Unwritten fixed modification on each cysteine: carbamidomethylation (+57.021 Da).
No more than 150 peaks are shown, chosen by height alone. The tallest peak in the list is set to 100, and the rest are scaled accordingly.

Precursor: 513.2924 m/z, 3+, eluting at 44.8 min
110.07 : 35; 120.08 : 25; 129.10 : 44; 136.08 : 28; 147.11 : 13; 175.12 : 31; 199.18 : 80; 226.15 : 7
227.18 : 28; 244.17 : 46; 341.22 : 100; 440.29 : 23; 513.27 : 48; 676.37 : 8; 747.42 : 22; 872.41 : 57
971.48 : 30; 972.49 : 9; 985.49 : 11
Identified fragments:
- 341.22: y3
- 199.18: a2
- 244.17: y2
- 129.10: y1-H2O
- 227.18: b2
- 440.29: y4
- 147.11: y1
- 226.15: y2-H2O
Sequence: ILIGDRDVTDVPPK
Match probability: 90%
Also possible: -
PTMs: none
Chemical formula: C68H116N18O22
Monoisotopic mass: 1536.8512 Da
Matched intensity: 53%
Precursor neutral mass: 1536.855 Da
Residues whose order the peaks leave open: I3-D10

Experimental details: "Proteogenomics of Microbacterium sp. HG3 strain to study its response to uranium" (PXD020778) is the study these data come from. organism=Microbacterium sp. Sample conditions: strain: HG3. Digestion: trypsin. The peptides were measured on Q Exactive HF.